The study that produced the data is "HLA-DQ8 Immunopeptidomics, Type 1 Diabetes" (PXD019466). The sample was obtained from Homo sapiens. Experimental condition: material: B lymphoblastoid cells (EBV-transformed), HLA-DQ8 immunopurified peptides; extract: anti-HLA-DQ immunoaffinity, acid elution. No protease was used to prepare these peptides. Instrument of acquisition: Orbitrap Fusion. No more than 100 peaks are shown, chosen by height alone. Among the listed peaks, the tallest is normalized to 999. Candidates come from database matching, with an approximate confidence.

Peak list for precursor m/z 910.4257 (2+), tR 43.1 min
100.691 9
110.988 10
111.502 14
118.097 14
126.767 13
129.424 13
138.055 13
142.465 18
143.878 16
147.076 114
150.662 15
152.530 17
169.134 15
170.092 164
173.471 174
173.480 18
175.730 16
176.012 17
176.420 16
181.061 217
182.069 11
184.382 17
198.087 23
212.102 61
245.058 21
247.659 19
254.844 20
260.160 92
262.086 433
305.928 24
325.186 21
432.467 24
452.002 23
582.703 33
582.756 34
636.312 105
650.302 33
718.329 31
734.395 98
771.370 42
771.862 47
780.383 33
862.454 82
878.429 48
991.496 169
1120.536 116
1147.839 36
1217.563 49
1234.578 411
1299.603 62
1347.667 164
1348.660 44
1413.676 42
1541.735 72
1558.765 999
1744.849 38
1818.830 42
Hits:
1) NM[Oxidation]PNLNEEQRNGFIQ [0.99]
Mods: oxidation on M2
Molecular formula: C75H118N24O27S
Mass error: +2.7 ppm
Bond coverage: 9 of 14
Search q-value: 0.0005
Fragment matches:
* 1558.765 = y13+
* 262.086 = b2+
* 1234.578 = y10+
* 991.496 = y8+
* 1347.667 = y11+
* 1120.536 = y9+
* 147.076 = y1+
* 636.312 = b6-CH4SO+
* 734.395 = y6+
* 260.160 = y2+
* 862.454 = y7+
* 1541.735 = y13-NH3+
* 212.102 = PN internal
* 1217.563 = y10-NH3+
* 878.429 = p-CH4SO++
* 1348.660 = y11+ iso1
* 771.370 = y13-NH3++
* 198.087 = b2-CH4SO+
* 245.058 = b2-NH3+
* 325.186 = PNL internal